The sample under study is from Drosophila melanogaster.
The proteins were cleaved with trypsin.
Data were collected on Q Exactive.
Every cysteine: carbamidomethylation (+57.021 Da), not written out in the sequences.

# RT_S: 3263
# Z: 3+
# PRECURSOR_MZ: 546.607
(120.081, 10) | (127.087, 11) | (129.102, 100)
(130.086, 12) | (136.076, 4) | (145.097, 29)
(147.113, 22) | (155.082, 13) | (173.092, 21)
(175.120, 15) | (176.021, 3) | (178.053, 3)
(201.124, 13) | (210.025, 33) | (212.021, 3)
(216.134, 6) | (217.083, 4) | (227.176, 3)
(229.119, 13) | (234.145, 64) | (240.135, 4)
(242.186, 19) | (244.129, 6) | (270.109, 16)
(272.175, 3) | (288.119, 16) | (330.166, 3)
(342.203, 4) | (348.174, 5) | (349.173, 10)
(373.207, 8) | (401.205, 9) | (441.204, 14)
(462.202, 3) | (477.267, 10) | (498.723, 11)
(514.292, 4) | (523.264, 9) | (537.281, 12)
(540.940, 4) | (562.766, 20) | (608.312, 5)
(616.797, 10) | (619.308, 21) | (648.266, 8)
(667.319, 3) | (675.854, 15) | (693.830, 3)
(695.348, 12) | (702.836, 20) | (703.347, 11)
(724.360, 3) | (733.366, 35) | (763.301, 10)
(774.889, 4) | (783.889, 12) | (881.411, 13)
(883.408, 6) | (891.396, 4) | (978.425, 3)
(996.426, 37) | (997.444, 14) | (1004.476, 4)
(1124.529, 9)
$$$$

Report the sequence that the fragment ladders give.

Charge 3+ and m/z 546.607 put the neutral mass of the precursor at 1636.799 Da.

y series from the C-terminal end, starting value H2O + H+ (19.018):
y1 147.113: +128.095 = K
y2 234.145: +87.032 = S
y3 349.173: +115.028 = D
y4 477.267: +128.094 = K
y5 608.312: +131.045 = M
y6 695.348: +87.036 = S
y(n) 881.411: +186.063 = tentatively W, or A + D, or E + G, order unknown
y(n) 996.426: +115.015 = maybe D
y(n) 1124.529: +128.103 = K
From: last y ion; to: whole peptide (MH+); difference: 513.28 = a gap, not read here

The b series is read from the N-terminus and starts from a proton (1.007):
b2 173.092: +172.085 = tentatively A + T, order unknown
b3 288.119: +115.027 = D
b4 401.205: +113.086 = L/I
b5 514.292: +113.087 = L/I

These steps get as far as [gap 172.085]DLLK[gap 115.015][gap 186.063]SMKDSK, leaving the gaps open. Read L as L or I.

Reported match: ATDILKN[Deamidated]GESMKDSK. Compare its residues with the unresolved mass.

172.085 Da is AT, whose residues add up to 172.085.
115.015 Da is N[Deamidated], whose residues add up to 115.027.
186.063 Da is GE, whose residues add up to 186.064.
Whole peptide: calculated 1636.798 Da, measured 1636.799.

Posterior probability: 99%
Ions assigned:
  147.113 y1
  234.145 y2
  349.173 y3
  477.267 y4
  608.312 y5
  695.348 y6
  348.174 y6(2+)
  881.411 y8
  441.204 y8(2+)
  996.426 y9
  498.723 y9(2+)
  1124.529 y10
  562.766 y10(2+)
  619.308 y11(2+)
  675.854 y12(2+)
  733.366 y13(2+)
  783.889 y14(2+)
  173.092 b2
  288.119 b3
  401.205 b4
  514.292 b5
  702.836 b13(2+)
  129.102 y1-18
  130.086 y1-17
  216.134 y2-18
  978.425 y9-18
  724.360 y13-18(2+)
  774.889 y14-18(2+)
  155.082 b2-18
  270.109 b3-18
  693.830 b13-18(2+)
  145.097 a2
  373.207 a4
  540.940 p-17(3+)
  201.124 int. DI-28
  217.083 int. TD
  227.176 int. IL
  229.119 int. DI
  242.186 int. LK
  244.129 int. KN[Deamidated]
  330.166 int. TDI
  342.203 int. DIL
  462.202 int. SMKD